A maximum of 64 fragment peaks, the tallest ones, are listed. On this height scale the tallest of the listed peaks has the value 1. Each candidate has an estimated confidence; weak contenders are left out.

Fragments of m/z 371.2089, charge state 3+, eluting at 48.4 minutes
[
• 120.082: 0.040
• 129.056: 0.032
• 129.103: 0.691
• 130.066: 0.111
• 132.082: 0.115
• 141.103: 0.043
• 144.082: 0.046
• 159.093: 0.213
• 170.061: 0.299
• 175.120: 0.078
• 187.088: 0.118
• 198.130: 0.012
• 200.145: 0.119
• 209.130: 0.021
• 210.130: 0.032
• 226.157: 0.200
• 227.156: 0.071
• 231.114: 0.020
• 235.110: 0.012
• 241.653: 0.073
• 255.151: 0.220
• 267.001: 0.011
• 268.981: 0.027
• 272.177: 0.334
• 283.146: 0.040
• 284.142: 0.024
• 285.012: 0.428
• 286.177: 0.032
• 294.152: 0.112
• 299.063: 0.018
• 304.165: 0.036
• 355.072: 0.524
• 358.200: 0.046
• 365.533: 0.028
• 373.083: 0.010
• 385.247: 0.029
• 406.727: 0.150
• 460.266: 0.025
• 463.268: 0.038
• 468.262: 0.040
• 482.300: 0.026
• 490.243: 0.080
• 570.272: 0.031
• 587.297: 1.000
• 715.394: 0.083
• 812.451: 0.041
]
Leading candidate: WIPKPWER
Confidence: 0.99
Molecular formula: C55H78N14O11
Mass error: +6.7 ppm
Explained intensity: 39%
Bonds covered: 7 of 7
Taxon: Homo sapiens
Neutral mass: 1110.605 Da
Order taken from the database: none
Matched peaks: 159.093 -> W immonium, 175.120 -> y1, 272.177 -> a2, 294.152 -> y4 2+, 304.165 -> y2, 358.200 -> y5 2+, 365.533 -> precursor-NH3 3+, 406.727 -> y6 2+, 463.268 -> y7 2+, 490.243 -> y3, 570.272 -> y4-NH3, 587.297 -> y4, 715.394 -> y5, 812.451 -> y6

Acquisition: Taxonomy: Homo sapiens. Recorded for this sample: extract: whole proteome; method: triplex SILAC (light/medium/heavy), basic reversed-phase fractionation, Q Exactive; silac mix: light DMSO, medium lenalidomide 1 uM, heavy lenalidomide 10 uM; fraction: 22. The protease used was trypsin. MS/MS fragmentation: HCD.